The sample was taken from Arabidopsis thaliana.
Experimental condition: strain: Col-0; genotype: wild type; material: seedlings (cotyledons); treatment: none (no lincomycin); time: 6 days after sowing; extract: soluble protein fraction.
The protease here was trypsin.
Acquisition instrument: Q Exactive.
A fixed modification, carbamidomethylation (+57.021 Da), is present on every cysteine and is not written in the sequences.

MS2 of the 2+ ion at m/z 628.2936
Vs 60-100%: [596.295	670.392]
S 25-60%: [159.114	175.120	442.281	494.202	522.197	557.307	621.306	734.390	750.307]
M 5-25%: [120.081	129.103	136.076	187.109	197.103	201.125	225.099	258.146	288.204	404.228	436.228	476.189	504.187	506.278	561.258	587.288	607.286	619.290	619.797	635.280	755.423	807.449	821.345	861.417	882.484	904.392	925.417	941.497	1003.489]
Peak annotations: 175.120 y1 +R | 288.204 y2 +L | 506.278 y4 +AM[Oxidation] | 621.306 y5 +D | 734.390 y6 +L | 436.228 y7++ +H | 522.197 b5 | 635.280 b6 +L | 750.307 b7 +D | 821.345 b8 +A | 442.281 y4-CH4SO | 557.307 y5-CH4SO | 670.392 y6-CH4SO | 807.449 y7-CH4SO | 404.228 y7-CH4SO++ | 504.187 b5-H2O | 494.202 a5 | 607.286 a6 | 596.295 p-CH4SO++ | 619.290 p-H2O++ | 619.797 p-H2O++ isotope
Ranking:
1. [Gln->pyro-Glu]-QGESHLDAM[Oxidation]LR: high, 99%
Modified residues: cyclisation to pyroglutamate on the N-terminus and oxidation on M9
Chemical formula: C51H82N16O19S
Mass error: +5.1 ppm
Matched intensity: 75%
Bond coverage: 7 of 10
Measured neutral mass: 1254.573 Da
Order taken from the database: Q1-S4